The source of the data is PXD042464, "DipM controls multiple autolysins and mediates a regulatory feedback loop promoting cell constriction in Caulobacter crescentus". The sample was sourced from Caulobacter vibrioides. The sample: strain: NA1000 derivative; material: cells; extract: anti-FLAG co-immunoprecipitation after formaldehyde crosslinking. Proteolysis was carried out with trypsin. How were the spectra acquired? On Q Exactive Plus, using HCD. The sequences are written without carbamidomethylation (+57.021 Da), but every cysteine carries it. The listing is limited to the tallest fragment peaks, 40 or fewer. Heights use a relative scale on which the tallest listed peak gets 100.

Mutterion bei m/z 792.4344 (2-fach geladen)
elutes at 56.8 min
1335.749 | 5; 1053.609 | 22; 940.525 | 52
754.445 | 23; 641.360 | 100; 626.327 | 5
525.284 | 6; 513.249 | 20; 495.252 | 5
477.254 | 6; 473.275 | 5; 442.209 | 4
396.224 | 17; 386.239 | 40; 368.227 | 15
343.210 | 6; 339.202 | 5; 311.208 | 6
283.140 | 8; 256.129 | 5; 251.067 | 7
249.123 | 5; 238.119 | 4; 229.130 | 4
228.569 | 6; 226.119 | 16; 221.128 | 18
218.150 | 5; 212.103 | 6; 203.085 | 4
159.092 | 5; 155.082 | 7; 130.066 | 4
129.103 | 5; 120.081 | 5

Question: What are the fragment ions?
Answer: y2+ = 218.150, y4+ = 386.239, y5+ = 473.275, y7+ = 641.360, y8+ = 754.445, y9+ = 940.525, y10+ = 1053.609, y14+ = 1335.749, b2+ = 249.123, y1-H2O+ = 129.103, y4-H2O+ = 368.227, b5-H2O+ = 442.209, b6-H2O+ = 513.249, b7-H2O+ = 626.327, a2+ = 221.128, int. GP = 155.082, int. GPG = 212.103, int. PGA = 226.119, int. PAS-H2O = 238.119, int. PAS = 256.129, int. GPGA = 283.140, int. PGAI = 339.202, int. PGAIW = 525.284, imm(F) = 120.081, imm(W) = 159.092

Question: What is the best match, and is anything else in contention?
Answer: TFGPGAIWIPASPAAK, probability 99%

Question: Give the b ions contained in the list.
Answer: b2.

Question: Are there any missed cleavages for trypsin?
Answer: Zero.